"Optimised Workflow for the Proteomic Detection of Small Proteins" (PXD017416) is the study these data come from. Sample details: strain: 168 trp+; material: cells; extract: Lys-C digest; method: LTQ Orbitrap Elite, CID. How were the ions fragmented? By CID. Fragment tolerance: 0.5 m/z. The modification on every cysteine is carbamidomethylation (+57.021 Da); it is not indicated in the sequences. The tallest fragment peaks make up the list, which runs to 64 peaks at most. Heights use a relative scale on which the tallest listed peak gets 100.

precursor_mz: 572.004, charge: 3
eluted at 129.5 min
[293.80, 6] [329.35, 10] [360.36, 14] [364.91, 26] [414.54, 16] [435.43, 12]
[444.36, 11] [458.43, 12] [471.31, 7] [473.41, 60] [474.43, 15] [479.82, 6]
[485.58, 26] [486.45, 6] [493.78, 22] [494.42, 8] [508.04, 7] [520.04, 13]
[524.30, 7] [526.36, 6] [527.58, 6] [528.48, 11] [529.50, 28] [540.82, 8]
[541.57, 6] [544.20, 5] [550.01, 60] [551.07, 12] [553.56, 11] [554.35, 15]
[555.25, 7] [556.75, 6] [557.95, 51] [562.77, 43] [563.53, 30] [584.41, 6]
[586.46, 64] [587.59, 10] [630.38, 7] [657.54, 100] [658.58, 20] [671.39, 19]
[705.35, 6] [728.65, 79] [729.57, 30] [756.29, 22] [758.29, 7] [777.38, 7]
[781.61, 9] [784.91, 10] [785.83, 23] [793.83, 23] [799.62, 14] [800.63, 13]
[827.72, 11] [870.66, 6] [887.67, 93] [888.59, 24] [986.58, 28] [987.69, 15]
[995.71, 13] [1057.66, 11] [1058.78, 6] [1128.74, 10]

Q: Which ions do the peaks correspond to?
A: y5++ at 293.80, y6++ at 329.35, y3 at 360.36, y7++ at 364.91, y8++ at 414.54, b8-H2O++ at 435.43, b8++ at 444.36, b4 at 471.31, y4 at 473.41, y4 13C at 474.43, b9++ at 493.78, b10++ at 529.50, b5 at 584.41, y5 at 586.46, y5 13C at 587.59, y6 at 657.54, y6 13C at 658.58, b6 at 671.39, y7 at 728.65, y7 13C at 729.57, b14++ at 756.29, y15++ at 785.83, y8 at 827.72, b8 at 887.67, b8 13C at 888.59, b9 at 986.58, b9 13C at 987.69, b10 at 1057.66, b10 13C at 1058.78, b11 at 1128.74

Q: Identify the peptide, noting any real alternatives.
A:
  [Carbamyl]-TLGRLSSEVAAILRGK (high)

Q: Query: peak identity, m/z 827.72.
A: m/z 827.72, ion y8, the last 8 residues (VAAILRGK), charge 1+.

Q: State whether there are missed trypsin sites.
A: 2 in total, after R4 and R14.

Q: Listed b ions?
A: b4, b5, b6, b8, b9, b10, b11 and b14.

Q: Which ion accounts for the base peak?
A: Ion: y6. m/z: 657.54. Corresponds to the last 6 residues (AILRGK), charge 1+.